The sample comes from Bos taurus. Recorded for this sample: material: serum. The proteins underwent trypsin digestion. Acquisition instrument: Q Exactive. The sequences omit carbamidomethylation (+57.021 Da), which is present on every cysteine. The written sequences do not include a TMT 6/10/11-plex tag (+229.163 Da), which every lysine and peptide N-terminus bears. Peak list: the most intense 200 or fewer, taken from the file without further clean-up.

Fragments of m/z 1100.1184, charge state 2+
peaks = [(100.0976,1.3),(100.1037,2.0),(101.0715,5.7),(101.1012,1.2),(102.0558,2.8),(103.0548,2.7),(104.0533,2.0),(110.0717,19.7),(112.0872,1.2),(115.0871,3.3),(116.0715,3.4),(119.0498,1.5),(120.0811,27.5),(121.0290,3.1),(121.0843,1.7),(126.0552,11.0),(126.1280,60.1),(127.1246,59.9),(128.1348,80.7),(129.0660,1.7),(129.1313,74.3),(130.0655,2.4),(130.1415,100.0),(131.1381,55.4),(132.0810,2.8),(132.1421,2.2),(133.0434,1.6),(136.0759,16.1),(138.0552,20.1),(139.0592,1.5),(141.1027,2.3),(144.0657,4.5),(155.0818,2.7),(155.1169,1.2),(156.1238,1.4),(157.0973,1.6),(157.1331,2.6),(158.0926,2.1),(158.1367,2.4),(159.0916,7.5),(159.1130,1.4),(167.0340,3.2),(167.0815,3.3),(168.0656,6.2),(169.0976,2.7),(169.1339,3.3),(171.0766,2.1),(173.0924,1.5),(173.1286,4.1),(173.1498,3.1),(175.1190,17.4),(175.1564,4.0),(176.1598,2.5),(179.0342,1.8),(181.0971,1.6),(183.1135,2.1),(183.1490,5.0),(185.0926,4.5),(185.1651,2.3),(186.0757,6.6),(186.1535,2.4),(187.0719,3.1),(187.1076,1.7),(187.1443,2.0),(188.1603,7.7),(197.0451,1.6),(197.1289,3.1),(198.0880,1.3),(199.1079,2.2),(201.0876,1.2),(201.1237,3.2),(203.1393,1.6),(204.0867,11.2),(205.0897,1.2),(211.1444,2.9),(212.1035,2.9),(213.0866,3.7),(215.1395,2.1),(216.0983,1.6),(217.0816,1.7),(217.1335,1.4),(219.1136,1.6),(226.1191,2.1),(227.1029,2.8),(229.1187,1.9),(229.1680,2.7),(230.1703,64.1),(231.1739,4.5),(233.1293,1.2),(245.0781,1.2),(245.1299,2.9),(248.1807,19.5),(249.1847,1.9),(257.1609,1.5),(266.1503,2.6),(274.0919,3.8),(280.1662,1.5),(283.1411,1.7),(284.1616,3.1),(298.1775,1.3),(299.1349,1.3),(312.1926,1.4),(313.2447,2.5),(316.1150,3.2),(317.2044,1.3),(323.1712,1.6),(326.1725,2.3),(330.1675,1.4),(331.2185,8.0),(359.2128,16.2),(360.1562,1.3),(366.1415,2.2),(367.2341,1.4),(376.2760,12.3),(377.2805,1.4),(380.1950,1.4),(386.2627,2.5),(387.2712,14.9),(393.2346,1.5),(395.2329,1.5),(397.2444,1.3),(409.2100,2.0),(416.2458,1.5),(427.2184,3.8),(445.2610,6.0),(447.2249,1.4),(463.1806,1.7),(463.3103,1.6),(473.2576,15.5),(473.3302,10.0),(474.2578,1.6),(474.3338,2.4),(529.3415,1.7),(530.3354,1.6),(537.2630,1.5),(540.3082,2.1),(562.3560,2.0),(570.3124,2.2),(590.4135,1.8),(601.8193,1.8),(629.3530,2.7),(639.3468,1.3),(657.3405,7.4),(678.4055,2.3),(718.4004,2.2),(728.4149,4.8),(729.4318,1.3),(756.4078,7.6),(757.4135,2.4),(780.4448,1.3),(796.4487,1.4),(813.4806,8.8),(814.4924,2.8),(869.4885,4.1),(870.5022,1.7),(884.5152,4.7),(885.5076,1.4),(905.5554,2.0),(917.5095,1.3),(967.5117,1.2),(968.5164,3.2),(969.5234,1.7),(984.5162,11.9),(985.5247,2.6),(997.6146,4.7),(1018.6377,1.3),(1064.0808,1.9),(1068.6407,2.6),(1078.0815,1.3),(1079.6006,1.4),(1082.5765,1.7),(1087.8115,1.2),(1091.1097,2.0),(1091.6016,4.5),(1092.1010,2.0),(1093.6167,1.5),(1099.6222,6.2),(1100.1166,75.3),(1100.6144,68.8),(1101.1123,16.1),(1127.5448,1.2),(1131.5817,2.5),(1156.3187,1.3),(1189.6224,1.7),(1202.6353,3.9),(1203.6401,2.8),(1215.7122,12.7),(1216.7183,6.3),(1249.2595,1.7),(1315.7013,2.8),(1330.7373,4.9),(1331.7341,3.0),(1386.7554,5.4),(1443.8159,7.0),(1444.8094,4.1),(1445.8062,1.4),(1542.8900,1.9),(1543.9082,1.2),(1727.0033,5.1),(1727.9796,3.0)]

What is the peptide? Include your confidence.
ENPSVIDFALAPITDLVR (prob. 0.99)

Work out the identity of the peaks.
- 102.0558: imm. E
- 112.0872: imm. R-NH3
- 120.0811: imm. F
- 121.0843: imm. F M+1
- 126.1280: reporter ion
- 127.1246: reporter ion
- 128.1348: reporter ion
- 129.1313: reporter ion
- 130.1415: reporter ion
- 131.1381: reporter ion
- 132.1421: reporter ion M+1
- 158.0926: y1-NH3
- 175.1190: y1
- 230.1703: tag ion
- 231.1739: tag ion M+1
- 257.1609: y2-NH3
- 266.1503: int PSV-H2O
- 284.1616: int PSV
- 299.1349: int NPS
- 312.1926: int PIT
- 330.1675: int ITD
- 331.2185: a1
- 359.2128: b1
- 387.2712: y3
- 397.2444: int PSVI
- 427.2184: int PITD
- 445.2610: a2
- 447.2249: int IDFA
- 473.2576: b2
- 474.2578: b2 M+1
- 570.3124: b3
- 657.3405: b4
- 728.4149: a5
- 756.4078: b5
- 757.4135: b5 M+1
- 796.4487: y7-NH3
- 813.4806: y7
- 869.4885: b6
- 884.5152: y8
- 967.5117: b7-NH3
- 984.5162: b7
- 985.5247: b7 M+1
- 997.6146: y9
- 1068.6407: y10
- 1091.1097: precursor-H2O++
- 1091.6016: precursor-NH3++
- 1092.1010: precursor-NH3++ M+1
- 1100.1166: precursor++
- 1100.6144: precursor++ M+1
- 1101.1123: precursor++ M+2
- 1131.5817: b8
- 1202.6353: b9
- 1203.6401: b9 M+1
- 1215.7122: y11
- 1216.7183: y11 M+1
- 1315.7013: b10
- 1330.7373: y12
- 1331.7341: y12 M+1
- 1386.7554: b11
- 1443.8159: y13
- 1444.8094: y13 M+1
- 1445.8062: y13 M+2
- 1542.8900: y14
- 1727.0033: y16

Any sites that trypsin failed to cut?
The peptide contains none.

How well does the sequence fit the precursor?
Theoretical m/z 1100.1148; mass error +3.3 ppm.